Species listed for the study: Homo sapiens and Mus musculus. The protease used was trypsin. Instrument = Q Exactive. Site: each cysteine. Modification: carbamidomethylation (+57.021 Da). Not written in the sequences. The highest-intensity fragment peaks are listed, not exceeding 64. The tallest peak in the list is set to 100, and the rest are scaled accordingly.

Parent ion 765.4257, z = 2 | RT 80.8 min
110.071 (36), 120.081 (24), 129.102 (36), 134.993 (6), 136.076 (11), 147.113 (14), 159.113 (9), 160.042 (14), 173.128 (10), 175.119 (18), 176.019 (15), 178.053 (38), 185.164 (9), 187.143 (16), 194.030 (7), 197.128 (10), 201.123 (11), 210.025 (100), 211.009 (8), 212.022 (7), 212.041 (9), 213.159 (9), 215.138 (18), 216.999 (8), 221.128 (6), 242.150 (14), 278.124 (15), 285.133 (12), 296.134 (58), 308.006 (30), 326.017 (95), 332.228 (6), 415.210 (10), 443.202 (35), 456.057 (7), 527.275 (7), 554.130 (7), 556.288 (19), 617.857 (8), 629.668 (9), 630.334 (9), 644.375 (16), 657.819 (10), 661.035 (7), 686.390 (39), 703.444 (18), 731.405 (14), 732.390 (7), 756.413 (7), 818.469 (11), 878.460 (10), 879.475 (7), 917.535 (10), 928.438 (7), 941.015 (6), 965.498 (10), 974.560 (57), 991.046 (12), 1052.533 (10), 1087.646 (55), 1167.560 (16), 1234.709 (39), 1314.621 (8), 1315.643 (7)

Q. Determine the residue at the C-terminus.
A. R = arginine.

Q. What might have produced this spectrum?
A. SAHFLGVDKVITSR - secure

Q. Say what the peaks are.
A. 175.119 (y1); 703.444 (y6); 818.469 (y7); 917.535 (y8); 974.560 (y9); 1087.646 (y10); 1234.709 (y11); 617.857 (y11^2); 686.390 (y12^2); 296.134 (b3); 443.202 (b4); 556.288 (b5); 278.124 (b3-18); 415.210 (a4); 756.413 (precursor-18^2); 110.071 (imm H); 120.081 (imm F)

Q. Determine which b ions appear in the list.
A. b3, b4 and b5.

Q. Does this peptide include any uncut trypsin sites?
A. The enzyme failed to cut after K9, giving a count of 1.

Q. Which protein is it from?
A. rRNA methyltransferase 1, mitochondrial (MRM1, Q6IN84, Homo sapiens), residues 165 to 178.